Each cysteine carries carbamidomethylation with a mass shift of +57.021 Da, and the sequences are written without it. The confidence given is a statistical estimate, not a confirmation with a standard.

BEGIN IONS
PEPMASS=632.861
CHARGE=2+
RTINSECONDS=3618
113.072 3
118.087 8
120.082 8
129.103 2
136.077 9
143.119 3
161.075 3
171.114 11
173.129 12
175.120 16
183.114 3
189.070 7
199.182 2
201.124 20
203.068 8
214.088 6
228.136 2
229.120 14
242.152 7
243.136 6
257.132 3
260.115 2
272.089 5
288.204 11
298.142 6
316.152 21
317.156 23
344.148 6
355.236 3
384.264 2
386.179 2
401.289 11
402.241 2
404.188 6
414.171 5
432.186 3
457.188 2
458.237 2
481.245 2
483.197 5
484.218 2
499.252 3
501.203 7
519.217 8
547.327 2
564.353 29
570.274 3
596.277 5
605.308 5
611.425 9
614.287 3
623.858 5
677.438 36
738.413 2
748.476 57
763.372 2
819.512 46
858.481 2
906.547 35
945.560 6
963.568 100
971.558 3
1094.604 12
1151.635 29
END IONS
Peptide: LGMGSAALYLLR
Match probability: 99%
Not ruled out: n/a
Modified residues: none; Share of listed intensity explained: 63%; Cleavages seen: 11 of 11; Protein match: NADH dehydrogenase [ubiquinone] 1 alpha subcomplex subunit 4-like 2 (NDUFA4L2, Q9NRX3); Location: 29-40; Organism: Homo sapiens; Observed mass: 1263.707 Da
Fragment assignments: imm Y = 136.077; a2 = 143.119; int(GM-CO) = 161.075; b2 = 171.114; y1 = 175.120; int(GM) = 189.070; y2 = 288.204; y3-NH3 = 384.264; y3 = 401.289; y4-NH3 = 547.327; y4 = 564.353; b7-H2O = 570.274; parent-H2O++ = 623.858; y5 = 677.438; y6 = 748.476; y7 = 819.512; y8 = 906.547; y9-H2O = 945.560; y9 = 963.568; y10 = 1094.604; y11 = 1151.635

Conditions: The analysed material came from Homo sapiens. Fragmentation was done with HCD.